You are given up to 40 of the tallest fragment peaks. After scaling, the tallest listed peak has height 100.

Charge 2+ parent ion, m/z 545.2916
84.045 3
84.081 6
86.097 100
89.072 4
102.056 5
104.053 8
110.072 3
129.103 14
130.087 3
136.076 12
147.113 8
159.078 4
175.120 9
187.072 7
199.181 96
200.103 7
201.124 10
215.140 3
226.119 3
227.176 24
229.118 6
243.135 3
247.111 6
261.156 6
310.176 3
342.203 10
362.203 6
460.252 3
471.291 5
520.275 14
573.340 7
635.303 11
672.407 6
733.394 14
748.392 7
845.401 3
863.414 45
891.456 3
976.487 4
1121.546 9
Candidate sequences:
* TGMQVIVADR	99%
Chemical formula: C45H80N14O15S
Precursor mass error: +3.5 ppm
Share of listed intensity explained: 28%
Bonds covered: 5 of 9
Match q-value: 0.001
Protein match: Presequence protease, mitochondrial (SMACR_03974, A0A8S9A2H5)
Position in protein: 30-39
Organism: Sordaria macrospora
Neutral mass: 1088.569 Da
Annotated peaks:
84.045 3 immonium Q-NH3
84.081 6 n/a
86.097 100 immonium L/I
89.072 4 n/a
102.056 5 n/a
104.053 8 immonium M
110.072 3 n/a
129.103 14 n/a
130.087 3 n/a
136.076 12 n/a
147.113 8 n/a
159.078 4 b2
175.120 9 y1
187.072 7 n/a
199.181 96 n/a
200.103 7 n/a
201.124 10 n/a
215.140 3 n/a
226.119 3 n/a
227.176 24 n/a
229.118 6 n/a
243.135 3 n/a
247.111 6 n/a
261.156 6 n/a
310.176 3 n/a
342.203 10 n/a
362.203 6 n/a
460.252 3 y4
471.291 5 n/a
520.275 14 n/a
573.340 7 y5
635.303 11 n/a
672.407 6 y6
733.394 14 n/a
748.392 7 n/a
845.401 3 n/a
863.414 45 n/a
891.456 3 n/a
976.487 4 n/a
1121.546 9 n/a

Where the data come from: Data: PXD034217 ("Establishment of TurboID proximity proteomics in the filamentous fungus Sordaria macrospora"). Sample: Sordaria macrospora. Experimental condition: material: mycelium; medium: Sordaria Westergaard's medium with 50 nM biotin and 40 mg/L arginine; time: 4 days growth; treatment: biotin boost 10 µM, 30 min; extract: biotin affinity purification (Strep-Tactin). Cleavage enzyme: trypsin. What were the spectra measured on? Q Exactive HF. Fragments with a clear isotope pattern were recalculated as singly charged ions.